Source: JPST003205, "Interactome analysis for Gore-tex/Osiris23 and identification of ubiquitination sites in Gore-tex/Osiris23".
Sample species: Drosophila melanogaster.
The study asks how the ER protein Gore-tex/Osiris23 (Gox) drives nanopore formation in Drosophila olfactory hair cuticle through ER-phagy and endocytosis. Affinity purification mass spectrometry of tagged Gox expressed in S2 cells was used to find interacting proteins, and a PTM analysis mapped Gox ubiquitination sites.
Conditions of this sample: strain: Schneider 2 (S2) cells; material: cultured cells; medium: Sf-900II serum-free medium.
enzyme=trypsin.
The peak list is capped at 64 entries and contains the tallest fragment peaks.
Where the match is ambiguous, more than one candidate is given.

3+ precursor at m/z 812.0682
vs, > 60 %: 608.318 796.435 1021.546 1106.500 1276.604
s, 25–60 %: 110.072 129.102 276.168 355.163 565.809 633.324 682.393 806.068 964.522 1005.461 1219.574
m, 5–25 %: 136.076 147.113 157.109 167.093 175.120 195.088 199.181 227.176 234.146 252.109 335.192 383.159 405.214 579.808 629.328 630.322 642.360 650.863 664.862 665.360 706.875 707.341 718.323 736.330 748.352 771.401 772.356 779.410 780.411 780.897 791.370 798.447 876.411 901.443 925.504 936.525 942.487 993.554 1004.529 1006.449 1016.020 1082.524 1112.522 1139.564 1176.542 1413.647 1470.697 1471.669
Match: RPILSDNPAGHGLTEQDVEETR
How sure: 99%
Modified residues: none | Theoretical neutral mass: 2433.1884 Da | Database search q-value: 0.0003
What each peak is: 175.120 -> y1 | 276.168 -> y2 | 405.214 -> y3 | 633.324 -> y5 | 748.352 -> y6 | 876.411 -> y7 | 1005.461 -> y8 | 1106.500 -> y9 | 1219.574 -> y10 | 1276.604 -> y11 | 707.341 -> y12++ | 1470.697 -> y13 | 1139.564 -> y21++ | 682.393 -> b6 | 796.435 -> b7 | 964.522 -> b9 | 1021.546 -> b10 | 579.808 -> b11++ | 608.318 -> b12++ | 664.862 -> b13++ | 901.443 -> b17++ | 157.109 -> y1-H2O | 1082.524 -> y20-NH3++ | 665.360 -> b6-NH3 | 779.410 -> b7-NH3 | 1004.529 -> b10-NH3 | 706.875 -> b14-NH3++ | 771.401 -> b15-NH3++ | 936.525 -> a9 | 993.554 -> a10 | 806.068 -> precursor-H2O+++ | 167.093 -> GH-CO internal | 195.088 -> GH internal | 199.181 -> IL-CO internal | 227.176 -> IL internal | 252.109 -> GHG internal | 110.072 -> Imm-H